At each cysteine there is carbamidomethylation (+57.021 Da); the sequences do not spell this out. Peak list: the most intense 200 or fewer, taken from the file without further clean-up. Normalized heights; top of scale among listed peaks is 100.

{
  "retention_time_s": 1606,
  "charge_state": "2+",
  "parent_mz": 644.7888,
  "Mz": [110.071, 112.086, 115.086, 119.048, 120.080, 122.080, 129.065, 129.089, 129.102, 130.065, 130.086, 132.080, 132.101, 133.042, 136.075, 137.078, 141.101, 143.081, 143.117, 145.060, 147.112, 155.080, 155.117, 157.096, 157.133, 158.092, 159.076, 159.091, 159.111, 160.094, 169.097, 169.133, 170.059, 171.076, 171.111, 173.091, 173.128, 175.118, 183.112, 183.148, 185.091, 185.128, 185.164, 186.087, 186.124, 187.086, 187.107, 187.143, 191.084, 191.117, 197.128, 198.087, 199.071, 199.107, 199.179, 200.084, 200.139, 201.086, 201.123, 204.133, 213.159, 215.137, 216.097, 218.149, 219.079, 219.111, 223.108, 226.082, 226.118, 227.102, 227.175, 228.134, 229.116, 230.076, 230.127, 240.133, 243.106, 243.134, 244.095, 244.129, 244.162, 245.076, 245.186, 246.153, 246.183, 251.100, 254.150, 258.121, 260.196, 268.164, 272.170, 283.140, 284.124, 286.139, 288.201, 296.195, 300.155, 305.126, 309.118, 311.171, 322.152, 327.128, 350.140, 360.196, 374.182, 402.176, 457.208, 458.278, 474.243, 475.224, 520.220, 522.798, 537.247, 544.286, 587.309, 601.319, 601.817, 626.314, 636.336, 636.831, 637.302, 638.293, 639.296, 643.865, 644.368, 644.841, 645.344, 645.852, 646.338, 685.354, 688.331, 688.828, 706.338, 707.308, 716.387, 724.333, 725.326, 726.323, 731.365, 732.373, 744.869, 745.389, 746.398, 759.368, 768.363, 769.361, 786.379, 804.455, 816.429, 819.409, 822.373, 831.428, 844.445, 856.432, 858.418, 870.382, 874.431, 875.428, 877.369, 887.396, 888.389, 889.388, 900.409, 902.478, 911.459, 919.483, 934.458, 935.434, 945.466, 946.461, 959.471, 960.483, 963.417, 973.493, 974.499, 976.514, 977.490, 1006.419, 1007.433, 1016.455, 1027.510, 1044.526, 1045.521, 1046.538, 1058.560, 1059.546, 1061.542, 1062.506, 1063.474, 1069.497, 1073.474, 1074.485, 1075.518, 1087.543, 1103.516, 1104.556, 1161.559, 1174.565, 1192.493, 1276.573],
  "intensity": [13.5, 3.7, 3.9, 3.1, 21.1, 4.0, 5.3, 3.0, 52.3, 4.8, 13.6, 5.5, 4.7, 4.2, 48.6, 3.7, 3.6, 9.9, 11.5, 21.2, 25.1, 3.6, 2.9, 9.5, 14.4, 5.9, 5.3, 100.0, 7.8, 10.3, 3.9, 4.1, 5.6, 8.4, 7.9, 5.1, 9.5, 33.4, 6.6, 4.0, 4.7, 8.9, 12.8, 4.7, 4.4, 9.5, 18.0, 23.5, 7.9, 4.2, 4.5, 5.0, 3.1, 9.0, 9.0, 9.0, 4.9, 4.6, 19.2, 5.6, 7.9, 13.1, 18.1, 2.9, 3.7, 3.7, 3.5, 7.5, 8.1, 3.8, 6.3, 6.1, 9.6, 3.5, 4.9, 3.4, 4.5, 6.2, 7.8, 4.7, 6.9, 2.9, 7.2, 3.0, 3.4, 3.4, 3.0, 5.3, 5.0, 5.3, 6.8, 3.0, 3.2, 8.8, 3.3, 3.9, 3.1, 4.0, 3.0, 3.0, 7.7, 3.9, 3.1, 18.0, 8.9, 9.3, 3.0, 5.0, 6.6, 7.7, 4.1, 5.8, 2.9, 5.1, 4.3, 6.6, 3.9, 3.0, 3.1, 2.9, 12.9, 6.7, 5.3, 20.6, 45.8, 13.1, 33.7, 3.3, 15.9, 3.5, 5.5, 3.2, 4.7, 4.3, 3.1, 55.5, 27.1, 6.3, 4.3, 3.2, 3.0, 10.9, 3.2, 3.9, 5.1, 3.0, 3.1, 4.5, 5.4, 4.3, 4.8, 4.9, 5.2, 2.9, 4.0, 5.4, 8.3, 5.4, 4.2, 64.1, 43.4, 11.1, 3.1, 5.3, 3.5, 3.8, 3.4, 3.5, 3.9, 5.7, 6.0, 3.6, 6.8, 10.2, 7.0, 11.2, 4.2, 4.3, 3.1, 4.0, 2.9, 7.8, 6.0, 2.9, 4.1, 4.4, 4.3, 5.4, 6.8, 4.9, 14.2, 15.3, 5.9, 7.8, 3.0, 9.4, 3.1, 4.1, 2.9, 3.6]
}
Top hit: SGAWYSYNGQR
Est. probability: 0.99
Mods: none | Molecular formula: C57H77N17O18 | Error: -0.2 ppm | Bond coverage: 8 of 10 | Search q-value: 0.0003 | Measured neutral mass: 1287.563 Da | Stretches of unproven order: S1-G2, G9-Q10
Peak labels: 159.09 (imm(W)) | 887.40 (y7) | 724.33 (y6) | 136.08 (imm(Y)) | 175.12 (y1) | 145.06 (b2) | 216.10 (b3) | 360.20 (y3) | 1074.49 (y8 isotope) | 1073.47 (y8) | 637.30 (y5) | 160.09 (imm(W) isotope) | 402.18 (b4) | 374.18 (a4) | 474.24 (y4) | 158.09 (y1-NH3) | 198.09 (b3-H2O) | 707.31 (y6-NH3) | 112.09 (imm(R-NH3)) | 137.08 (imm(Y) isotope)

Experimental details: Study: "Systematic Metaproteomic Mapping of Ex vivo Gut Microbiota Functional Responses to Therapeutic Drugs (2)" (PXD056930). Conditions of this sample: organism: human gut metagenome; material: feces (ex vivo cultured gut microbiota). The protease here was trypsin. Note that the data were acquired on Orbitrap Exploris 480 with HCD fragmentation.